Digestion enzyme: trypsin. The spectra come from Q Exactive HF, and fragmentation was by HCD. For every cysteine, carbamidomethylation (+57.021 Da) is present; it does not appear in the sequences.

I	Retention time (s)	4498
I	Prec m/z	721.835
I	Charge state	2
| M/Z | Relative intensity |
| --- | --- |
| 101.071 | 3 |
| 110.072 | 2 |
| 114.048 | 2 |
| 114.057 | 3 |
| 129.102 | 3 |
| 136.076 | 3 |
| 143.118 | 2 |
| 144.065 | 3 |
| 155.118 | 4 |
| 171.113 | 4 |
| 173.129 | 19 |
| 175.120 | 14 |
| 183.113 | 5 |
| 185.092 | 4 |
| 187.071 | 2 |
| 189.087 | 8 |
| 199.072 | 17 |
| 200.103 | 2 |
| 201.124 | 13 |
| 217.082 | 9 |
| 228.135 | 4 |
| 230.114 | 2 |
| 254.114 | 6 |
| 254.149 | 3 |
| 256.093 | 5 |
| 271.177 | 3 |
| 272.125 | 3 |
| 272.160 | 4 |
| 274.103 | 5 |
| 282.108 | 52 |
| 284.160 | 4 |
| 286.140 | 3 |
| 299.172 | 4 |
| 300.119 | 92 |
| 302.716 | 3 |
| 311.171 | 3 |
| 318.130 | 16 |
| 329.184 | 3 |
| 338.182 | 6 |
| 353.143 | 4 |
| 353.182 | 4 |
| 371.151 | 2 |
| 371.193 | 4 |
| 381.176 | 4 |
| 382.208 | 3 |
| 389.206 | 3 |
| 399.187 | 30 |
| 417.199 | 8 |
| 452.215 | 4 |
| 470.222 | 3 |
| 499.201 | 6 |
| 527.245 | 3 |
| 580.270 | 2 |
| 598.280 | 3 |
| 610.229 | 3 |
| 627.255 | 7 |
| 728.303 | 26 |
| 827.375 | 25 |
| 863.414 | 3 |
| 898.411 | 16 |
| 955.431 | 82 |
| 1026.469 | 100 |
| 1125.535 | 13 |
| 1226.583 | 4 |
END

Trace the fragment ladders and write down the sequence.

At charge 2+, a precursor m/z of 721.835 gives a neutral mass of 1441.655 Da.

y ladder, read from the C-terminal end, beginning with water plus a proton (19.018):
y1 175.120: +156.102 = R
y2 338.182: +163.062 = Y
y4 627.255: +289.073 = tentatively C(+57.02) + E, order unknown
y5 728.303: +101.048 = T
y6 827.375: +99.072 = V
y7 898.411: +71.036 = A
y8 955.431: +57.020 = G
y9 1026.469: +71.038 = A
y10 1125.535: +99.066 = V
y11 1226.583: +101.048 = T
Last y -> MH+ (whole peptide): 216.08 = tentatively D + T, or E + S, order unknown

b ladder, read from the N-terminal end, beginning with a proton (1.007):
b2 217.082: +216.075 = tentatively D + T, or E + S, order unknown
b3 318.130: +101.048 = T
b4 417.199: +99.069 = V

These steps get as far as [216.075]TVAGAVT[289.073]YR, leaving the gaps open.

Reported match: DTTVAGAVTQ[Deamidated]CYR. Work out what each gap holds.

DT weighs 216.075, for the gap of 216.075.
Q[Deamidated]C[Carbamidomethyl] weighs 289.073, for the gap of 289.073.
Whole peptide: calculated 1441.651 Da, measured 1441.655.

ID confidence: probable, 95%
Labelled peaks: 175.12 (y1), 338.18 (y2), 627.26 (y4), 728.30 (y5), 827.38 (y6), 898.41 (y7), 955.43 (y8), 1026.47 (y9), 1125.54 (y10), 1226.58 (y11), 217.08 (b2), 318.13 (b3), 417.20 (b4), 610.23 (y4-NH3), 199.07 (b2-H2O), 300.12 (b3-H2O), 399.19 (b4-H2O), 470.22 (b5-H2O), 527.25 (b6-H2O), 598.28 (b7-H2O), 189.09 (a2), 389.21 (a4), 143.12 (int VA-CO), 171.11 (int VA), 173.13 (int TV-CO), 183.11 (int TV-H2O), 200.10 (int AGA), 201.12 (int TV), 228.14 (int VAG), 254.15 (int TVA-H2O), 272.16 (int TVA), 299.17 (int VAGA), 329.18 (int TVAG), 136.08 (imm Y)